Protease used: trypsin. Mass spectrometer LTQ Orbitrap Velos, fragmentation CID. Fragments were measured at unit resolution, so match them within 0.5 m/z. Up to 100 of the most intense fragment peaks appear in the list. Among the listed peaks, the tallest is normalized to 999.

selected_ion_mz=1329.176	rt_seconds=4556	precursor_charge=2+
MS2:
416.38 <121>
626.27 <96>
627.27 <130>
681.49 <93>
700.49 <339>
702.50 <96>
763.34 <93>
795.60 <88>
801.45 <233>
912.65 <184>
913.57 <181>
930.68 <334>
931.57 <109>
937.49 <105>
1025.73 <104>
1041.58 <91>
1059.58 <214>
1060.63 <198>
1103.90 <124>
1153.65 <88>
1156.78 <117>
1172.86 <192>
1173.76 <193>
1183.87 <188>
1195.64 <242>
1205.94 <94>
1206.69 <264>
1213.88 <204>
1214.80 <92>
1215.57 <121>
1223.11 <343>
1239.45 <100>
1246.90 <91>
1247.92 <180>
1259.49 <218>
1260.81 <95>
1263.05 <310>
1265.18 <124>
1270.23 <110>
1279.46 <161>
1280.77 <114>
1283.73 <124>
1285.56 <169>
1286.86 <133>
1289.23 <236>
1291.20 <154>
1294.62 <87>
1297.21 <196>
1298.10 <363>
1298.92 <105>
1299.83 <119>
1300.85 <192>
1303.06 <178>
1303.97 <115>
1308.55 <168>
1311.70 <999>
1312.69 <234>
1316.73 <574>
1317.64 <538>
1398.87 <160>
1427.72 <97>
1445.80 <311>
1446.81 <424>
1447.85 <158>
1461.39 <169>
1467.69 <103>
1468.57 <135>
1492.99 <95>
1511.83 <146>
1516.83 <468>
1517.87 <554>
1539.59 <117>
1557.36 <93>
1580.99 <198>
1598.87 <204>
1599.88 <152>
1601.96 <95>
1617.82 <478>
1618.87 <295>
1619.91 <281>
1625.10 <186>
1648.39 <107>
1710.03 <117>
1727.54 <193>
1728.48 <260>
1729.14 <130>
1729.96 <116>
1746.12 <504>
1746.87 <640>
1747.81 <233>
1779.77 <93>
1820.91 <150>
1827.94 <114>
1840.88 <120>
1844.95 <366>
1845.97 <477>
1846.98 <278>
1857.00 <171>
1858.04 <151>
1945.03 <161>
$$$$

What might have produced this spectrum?
  NVQDGISVVQTAEGSLEETGNILQR | 0.99

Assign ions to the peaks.
y3 (416.38), b6 (627.27), y6 (700.49), y7 (801.45), b9 or y8-H2O (912.65), y8 (930.68), y8 isotope (931.57), y9-H2O (1041.58), y9 (1059.58), b12-NH3 (1195.64), y23++ (1223.11), y12 (1316.73), y12 isotope (1317.64), b14 (1398.87), y13 (1445.80), b15-H2O (1467.69), y14 (1516.83), b16 (1598.87), y15 (1617.82), y15 isotope (1618.87), y16 (1746.12), y17-NH3 (1827.94), y17 (1844.95), y17 isotope (1845.97), b18 (1857.00), b18 isotope (1858.04)

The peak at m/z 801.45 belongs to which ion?
The annotation at m/z 801.45 is y7, which stands for the last 7 residues (TGNILQR), charge 1+.

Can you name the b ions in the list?
b6, b14, b16 and b18.

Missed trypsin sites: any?
None.

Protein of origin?
Flagellin (fliC, Q18CX7), residues 65 to 89.